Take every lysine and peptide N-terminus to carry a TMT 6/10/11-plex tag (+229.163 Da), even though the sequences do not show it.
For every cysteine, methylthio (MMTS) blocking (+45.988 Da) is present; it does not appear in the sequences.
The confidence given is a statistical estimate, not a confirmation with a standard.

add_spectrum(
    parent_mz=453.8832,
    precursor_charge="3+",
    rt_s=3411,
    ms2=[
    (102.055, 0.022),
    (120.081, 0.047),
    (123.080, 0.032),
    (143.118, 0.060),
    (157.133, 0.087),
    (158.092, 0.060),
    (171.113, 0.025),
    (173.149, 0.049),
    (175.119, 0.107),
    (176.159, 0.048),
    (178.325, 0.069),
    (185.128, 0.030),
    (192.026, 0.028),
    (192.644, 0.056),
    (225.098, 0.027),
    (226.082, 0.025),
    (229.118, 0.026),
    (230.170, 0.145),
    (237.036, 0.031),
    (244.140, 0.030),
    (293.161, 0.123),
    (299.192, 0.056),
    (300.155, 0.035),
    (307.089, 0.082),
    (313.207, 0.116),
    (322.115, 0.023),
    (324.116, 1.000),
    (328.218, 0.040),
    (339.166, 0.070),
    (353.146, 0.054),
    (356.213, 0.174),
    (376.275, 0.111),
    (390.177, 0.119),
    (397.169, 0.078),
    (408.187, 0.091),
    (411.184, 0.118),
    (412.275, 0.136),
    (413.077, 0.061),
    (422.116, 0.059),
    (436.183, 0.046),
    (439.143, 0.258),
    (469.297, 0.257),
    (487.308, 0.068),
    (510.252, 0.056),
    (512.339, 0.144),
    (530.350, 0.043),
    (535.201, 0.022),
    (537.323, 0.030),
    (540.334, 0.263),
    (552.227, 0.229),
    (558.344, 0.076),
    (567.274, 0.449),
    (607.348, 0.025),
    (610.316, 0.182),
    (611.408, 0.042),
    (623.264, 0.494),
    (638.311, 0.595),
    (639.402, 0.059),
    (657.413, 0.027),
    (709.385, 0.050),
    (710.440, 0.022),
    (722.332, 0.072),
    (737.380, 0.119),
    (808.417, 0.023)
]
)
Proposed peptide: T[Phospho]VGAVALDCR
Estimated probability: 99%
Competing matches: nothing close
PTMs: phosphorylation on T1; Elemental formula: C50[13C]4H96N14[15N]O19PS2; Precursor error: -0.9 ppm; Matched intensity: 71%; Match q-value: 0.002; Source protein: Isoaspartyl peptidase/L-asparaginase (Asrgl1, Q8C0M9)
Assigned peaks:
143.118 → int AV-CO
157.133 → int AL-CO
158.092 → y1-NH3+
171.113 → int AV
175.119 → y1+
185.128 → int AL
229.118 → int LD
230.170 → whole tag
300.155 → int ALD
307.089 → y2-NH3+
324.116 → y2+
411.184 → b1+
412.275 → b2-H3PO4+
422.116 → y3-NH3+
439.143 → y3+
469.297 → b3-H3PO4+
510.252 → b2+
535.201 → y4-NH3+
540.334 → b4-H3PO4+
552.227 → y4+
567.274 → b3+
610.316 → a4+
623.264 → y5+
638.311 → b4+
639.402 → b5-H3PO4+
709.385 → a5+
710.440 → b6-H3PO4+
722.332 → y6+
737.380 → b5+
808.417 → b6+

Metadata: The sample was prepared from Mus musculus. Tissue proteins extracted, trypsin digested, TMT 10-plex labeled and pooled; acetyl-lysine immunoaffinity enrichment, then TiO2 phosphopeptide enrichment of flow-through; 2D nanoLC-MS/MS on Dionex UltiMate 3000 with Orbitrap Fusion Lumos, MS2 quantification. Recorded for this sample: strain: C57BL/6J; material: quadriceps muscle; extract: TiO2 phosphopeptide enrichment (acetyl-lysine flow-through); sex: male; mixed groups: young, aged, aged + Corylin, pooled reference. Enzymatic digestion was performed using trypsin. Note that the instrument was Orbitrap Fusion Lumos.